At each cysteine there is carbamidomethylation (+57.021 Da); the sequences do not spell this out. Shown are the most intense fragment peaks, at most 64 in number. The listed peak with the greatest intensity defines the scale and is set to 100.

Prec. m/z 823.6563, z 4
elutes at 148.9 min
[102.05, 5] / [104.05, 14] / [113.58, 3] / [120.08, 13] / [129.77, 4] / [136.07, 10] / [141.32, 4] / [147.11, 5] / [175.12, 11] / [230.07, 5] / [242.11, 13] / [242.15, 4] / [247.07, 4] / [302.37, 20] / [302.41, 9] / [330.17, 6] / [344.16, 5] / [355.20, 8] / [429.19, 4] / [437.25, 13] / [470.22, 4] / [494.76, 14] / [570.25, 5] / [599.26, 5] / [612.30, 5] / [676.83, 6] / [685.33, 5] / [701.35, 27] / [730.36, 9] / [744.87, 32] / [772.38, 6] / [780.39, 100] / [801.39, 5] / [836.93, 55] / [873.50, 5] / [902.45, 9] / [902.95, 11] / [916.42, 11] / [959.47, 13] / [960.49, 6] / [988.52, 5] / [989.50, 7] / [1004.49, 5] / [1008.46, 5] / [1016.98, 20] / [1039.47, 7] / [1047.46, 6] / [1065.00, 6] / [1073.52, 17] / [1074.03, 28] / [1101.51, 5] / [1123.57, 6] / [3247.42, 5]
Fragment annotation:
175.12  y1 +R
437.25  y7^2
988.52  y8 +D
494.76  y8^2
701.35  y12^2
744.87  y13^2 +S
780.39  y14^2 +A
836.93  y15^2 +I
902.45  y16^2 +M
959.47  y17^2 +N
1016.98  y18^2 +D
1073.52  y19^2 +L
730.36  b7
801.39  b8 +A
916.42  b9 +D
1047.46  b10 +M
1008.46  y18-NH3^2
1065.00  y19-NH3^2
242.11  b3-H2O
355.20  b4-H2O
470.22  b5-H2O
599.26  b6-H2O
230.07  int(DN)
242.15  int(QL)
247.07  int(DM)
330.17  int(TLD)
344.16  int(ASGQ)
429.19  int(DEIA)
102.05  Imm-E
104.05  Imm-M
902.95  y16^2 iso1
1074.03  y19^2 iso1
Likeliest peptide: ASTLDEIADMVLDNMIASGQLDDSIRENVR, 90%
Modified residues: none
Elemental formula: C135H227N39O52S2
Calculated monoisotopic mass: 3290.5759 Da
Error: +6.1 ppm
Intensity explained: 77%
Measured neutral mass: 3290.596 Da
Stretches of unproven order: A1-I7, G19-D22, S24-V29

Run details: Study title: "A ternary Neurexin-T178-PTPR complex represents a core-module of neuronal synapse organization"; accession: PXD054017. Species in the dataset: Mus musculus and Rattus norvegicus. Sample conditions: material: brain membrane fraction; treatment: none (input membranes); method: Q Exactive HF-X, HCD top25. Proteolysis: trypsin. Fragment ions were generated by HCD.